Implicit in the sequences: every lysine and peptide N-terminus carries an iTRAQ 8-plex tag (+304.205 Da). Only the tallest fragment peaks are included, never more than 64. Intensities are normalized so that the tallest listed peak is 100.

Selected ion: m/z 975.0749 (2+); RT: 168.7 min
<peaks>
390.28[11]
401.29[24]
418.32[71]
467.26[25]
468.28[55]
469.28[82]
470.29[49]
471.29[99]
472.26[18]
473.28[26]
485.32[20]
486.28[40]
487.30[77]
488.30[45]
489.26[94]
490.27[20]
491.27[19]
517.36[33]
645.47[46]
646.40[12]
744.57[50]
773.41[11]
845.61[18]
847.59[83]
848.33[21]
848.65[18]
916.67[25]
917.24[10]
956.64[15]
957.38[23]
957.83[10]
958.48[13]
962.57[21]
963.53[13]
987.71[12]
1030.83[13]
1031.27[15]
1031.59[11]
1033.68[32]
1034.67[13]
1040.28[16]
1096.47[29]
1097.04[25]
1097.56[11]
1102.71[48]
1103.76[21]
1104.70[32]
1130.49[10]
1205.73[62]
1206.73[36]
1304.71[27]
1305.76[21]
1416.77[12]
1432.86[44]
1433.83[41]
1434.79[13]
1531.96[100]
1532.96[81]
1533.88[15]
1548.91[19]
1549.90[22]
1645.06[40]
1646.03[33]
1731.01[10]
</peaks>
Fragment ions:
| m/z | ion |
|---|---|
| 401.29 | y3 |
| 847.59 | y7 |
| 962.57 | y8 |
| 1033.68 | y9 |
| 1104.70 | y10 |
| 1205.73 | y11 |
| 1304.71 | y12 |
| 1432.86 | y13 |
| 1531.96 | y14 |
| 418.32 | b1 |
| 645.47 | b3 |
| 744.57 | b4 |
| 845.61 | b5 |
| 916.67 | b6 |
| 987.71 | b7 |
| 1102.71 | b8 |
| 1548.91 | b12 |
| 390.28 | a1 |
| 517.36 | b2 or y9++ |
| 646.40 | b3 13C |
| 963.53 | y8 13C |
| 1034.67 | y9 13C |
| 1103.76 | b8 13C |
| 1206.73 | y11 13C |
| 1305.76 | y12 13C |
| 1532.96 | y14 13C |
| 1549.90 | b12 13C |
Shortlist: {"IVQVTAADAFLDLIR": "99%"}
Formula: C82[13C]7H149N22[15N]O25
Theoretical neutral mass: 1948.1300 Da
Intensity explained: 47%
Bonds covered: 9 of 14
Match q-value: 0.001
Source protein: Excitatory amino acid transporter 1 (Slc1a3, P56564)
Species: Mus musculus
Precursor neutral mass: 1948.135 Da
Stretches of unproven order: A9-D12, L13-R15

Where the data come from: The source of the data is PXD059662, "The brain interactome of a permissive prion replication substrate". Sample: Mus musculus. Sample details: material: brain; treatment: in vivo formaldehyde crosslinking (transcardiac perfusion); extract: anti-PrP immunoprecipitation eluate (HuM-D18 Fab), tryptic peptides. The peptides come from proteins digested with trypsin. The instrument in this experiment was Orbitrap Fusion; ions were fragmented by CID. Fragments were measured at unit resolution, so match them within 0.5 m/z.